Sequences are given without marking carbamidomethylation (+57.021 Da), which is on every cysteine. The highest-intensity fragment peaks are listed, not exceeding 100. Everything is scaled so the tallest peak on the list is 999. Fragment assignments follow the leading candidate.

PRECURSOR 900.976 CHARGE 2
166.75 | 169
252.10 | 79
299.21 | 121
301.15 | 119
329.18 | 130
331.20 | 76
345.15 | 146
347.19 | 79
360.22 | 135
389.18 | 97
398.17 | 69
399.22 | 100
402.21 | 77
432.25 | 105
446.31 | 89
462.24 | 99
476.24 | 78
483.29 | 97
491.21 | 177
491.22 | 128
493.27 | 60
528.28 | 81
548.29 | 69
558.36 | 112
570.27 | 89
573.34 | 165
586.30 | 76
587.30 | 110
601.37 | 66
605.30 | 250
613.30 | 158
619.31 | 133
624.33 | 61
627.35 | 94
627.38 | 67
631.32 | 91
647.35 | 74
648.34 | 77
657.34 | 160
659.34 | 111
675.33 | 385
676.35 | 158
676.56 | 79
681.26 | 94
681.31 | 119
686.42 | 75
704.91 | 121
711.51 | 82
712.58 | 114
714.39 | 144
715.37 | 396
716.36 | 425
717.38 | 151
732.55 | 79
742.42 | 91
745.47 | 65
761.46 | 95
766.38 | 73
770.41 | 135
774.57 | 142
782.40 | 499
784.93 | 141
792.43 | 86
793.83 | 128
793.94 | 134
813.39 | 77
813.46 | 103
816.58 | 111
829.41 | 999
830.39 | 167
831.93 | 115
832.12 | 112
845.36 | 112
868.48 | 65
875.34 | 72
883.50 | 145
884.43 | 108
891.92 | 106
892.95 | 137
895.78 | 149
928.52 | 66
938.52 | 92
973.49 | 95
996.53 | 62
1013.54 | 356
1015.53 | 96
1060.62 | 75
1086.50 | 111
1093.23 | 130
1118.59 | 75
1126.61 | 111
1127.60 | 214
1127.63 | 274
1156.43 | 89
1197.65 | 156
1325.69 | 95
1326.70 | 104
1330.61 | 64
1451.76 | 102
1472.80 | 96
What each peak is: {"y4": 432.25, "y7": 715.37, "y8": 829.41, "y10": 1013.54, "y11": 1126.61, "y12": 1197.65, "y13": 1325.69, "y14": 1472.80, "b4": 329.18, "b5": 476.24, "b7": 675.33, "y15-NH3^2": 784.93, "b6-H2O": 586.30, "b7-H2O": 657.34, "b8-H2O": 770.41, "b9-H2O": 883.50, "a7": 647.35, "y13 iso1": 1326.70}
Peptide call: GSAIFQALLANPEGSGLR
Certainty: strong
Mods: none; Theoretical neutral mass: 1799.9530 Da; Matched intensity: 28%; Observed mass: 1799.937 Da; Order taken from the database: G1-I4, L9-A10, P12-G14, S15-R18

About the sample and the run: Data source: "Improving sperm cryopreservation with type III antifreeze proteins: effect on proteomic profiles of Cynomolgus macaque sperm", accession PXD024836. Experimental condition: organism: Macaca fascicularis; material: sperm. Protease for the digest: trypsin. Spectrometer: timsTOF Pro.